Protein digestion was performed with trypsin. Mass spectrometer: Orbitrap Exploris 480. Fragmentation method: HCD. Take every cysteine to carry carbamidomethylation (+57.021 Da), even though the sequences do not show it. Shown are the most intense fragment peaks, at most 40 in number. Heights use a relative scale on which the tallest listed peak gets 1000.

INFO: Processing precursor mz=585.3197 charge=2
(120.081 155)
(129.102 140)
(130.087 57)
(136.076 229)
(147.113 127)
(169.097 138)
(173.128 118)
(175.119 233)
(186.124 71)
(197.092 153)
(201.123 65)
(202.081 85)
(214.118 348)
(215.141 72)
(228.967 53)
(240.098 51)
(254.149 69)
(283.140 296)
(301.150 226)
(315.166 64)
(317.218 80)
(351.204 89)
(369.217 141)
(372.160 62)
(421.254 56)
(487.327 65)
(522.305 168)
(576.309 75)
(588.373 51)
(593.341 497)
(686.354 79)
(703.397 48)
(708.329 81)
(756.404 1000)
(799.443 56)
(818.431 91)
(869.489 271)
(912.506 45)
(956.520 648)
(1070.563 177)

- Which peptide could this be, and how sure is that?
  VNSLYATFVR
Est. probability: 0.99
Next best: none found

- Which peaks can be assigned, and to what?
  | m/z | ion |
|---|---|
| 120.081 | imm. F |
| 136.076 | imm. Y |
| 173.128 | internal SL-CO |
| 175.119 | y1 |
| 186.124 | a2 |
| 197.092 | b2-NH3 |
| 201.123 | internal SL |
| 202.081 | internal NS |
| 214.118 | b2 |
| 283.140 | b3-H2O |
| 301.150 | b3 |
| 315.166 | internal NSL |
| 421.254 | y3 |
| 522.305 | y4 |
| 576.309 | parent-H2O++ |
| 593.341 | y5 |
| 756.404 | y6 |
| 869.489 | y7 |
| 956.520 | y8 |
| 1070.563 | y9 |
Probably co-isolated: NELHVDVEDDTGIGIK (3+), giving y1 147.113, y3 317.218, y5 487.327, y6 588.373, y7 703.397, b6 708.329, y8 818.431